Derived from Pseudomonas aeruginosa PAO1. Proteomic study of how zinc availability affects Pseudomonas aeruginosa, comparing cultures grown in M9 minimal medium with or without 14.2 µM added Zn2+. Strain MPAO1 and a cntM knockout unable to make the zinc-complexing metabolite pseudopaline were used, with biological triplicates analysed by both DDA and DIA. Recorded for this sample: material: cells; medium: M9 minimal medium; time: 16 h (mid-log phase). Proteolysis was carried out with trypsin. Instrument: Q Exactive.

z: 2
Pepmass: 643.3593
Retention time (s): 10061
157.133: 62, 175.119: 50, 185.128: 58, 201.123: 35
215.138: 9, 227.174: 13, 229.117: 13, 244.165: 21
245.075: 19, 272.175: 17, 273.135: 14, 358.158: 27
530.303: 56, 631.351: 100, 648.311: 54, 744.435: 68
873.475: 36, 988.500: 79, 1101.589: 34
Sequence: ALLDEITGALNR (near certain, 99%)
Mods: none; Chemical formula: C55H96N16O19; Theoretical neutral mass: 1284.7038 Da; Error: +0.2 ppm; Explained intensity: 86%; Bonds covered: 7 of 11; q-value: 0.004; From protein: DNA-binding protein HU-alpha (hupA, Q9HTL0); Taxon: Pseudomonas aeruginosa; Neutral mass: 1284.704 Da; Specificity: one end was not made by the enzyme
Interpreted peaks:
157.133 a2
175.119 y1
185.128 b2
201.123 int(LD-CO)
215.138 int(IT)
227.174 int(LL)
229.117 int(LD)
245.075 int(DE)
358.158 int(LDE)
530.303 y5
631.351 y6
744.435 y7
873.475 y8
988.500 y9
1101.589 y10